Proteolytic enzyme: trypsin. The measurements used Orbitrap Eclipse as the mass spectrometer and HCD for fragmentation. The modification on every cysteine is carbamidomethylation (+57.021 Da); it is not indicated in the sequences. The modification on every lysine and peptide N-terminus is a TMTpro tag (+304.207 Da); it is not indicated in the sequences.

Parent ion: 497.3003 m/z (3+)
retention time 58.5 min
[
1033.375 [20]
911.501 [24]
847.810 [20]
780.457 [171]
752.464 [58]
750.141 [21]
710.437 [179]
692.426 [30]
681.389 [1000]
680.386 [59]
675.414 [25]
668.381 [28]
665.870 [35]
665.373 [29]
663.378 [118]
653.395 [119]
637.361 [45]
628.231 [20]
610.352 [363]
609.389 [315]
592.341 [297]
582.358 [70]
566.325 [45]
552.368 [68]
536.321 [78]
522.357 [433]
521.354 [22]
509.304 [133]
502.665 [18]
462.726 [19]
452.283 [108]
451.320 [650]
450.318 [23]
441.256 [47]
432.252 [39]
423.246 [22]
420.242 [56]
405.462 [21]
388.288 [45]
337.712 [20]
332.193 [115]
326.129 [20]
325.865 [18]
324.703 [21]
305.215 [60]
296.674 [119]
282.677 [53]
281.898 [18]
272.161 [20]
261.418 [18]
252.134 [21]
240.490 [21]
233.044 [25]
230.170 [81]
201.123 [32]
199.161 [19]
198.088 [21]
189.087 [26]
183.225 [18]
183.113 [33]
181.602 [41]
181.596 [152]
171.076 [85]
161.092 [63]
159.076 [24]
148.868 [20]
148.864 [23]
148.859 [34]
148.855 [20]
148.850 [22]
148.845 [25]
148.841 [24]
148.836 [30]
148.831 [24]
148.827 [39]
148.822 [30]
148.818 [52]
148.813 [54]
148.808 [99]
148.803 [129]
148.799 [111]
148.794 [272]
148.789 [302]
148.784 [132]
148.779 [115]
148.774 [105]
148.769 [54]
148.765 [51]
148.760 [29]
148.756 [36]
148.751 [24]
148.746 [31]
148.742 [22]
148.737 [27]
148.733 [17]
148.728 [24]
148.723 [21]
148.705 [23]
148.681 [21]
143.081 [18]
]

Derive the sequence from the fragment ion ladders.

Precursor m/z 497.3003 at 3+ works out to 1488.879 Da neutral mass.

Starting from water plus a proton (19.018), the y series reads from the C-terminus:
y1 451.320: +432.302 = K(+304.21)
y2 522.357: +71.037 = A
y3 609.389: +87.032 = S
y4 710.437: +101.048 = T
From the last y ion up to MH+: 779.45 = residues left unassigned

b series (read from the N-terminus; start 1.007, a proton):
b1 452.283: +451.276 = F with the terminal +304.21
b2 509.304: +57.021 = G
b3 610.352: +101.048 = T
b4 681.389: +71.037 = A
b5 780.457: +99.068 = V

The peptide that matches is FGTAVTSAK, with a calculated mass of 1488.880 Da.

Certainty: 99%
Peaks accounted for: internal-GT (159.076), internal-TS-CO (161.092), internal-TS-H2O (171.076), internal-VT-H2O (183.113), internal-TS (189.087), internal-VT (201.123), internal-TAV (272.161), whole tag (305.215), y1 (451.320), b1 (452.283), b2 (509.304), y2 (522.357), a3 (582.358), b3-H2O (592.341), y3 (609.389), b3 (610.352), a4 (653.395), b4-H2O (663.378), b4 (681.389), y4-H2O (692.426), y4 (710.437), a5 (752.464), b5 (780.457)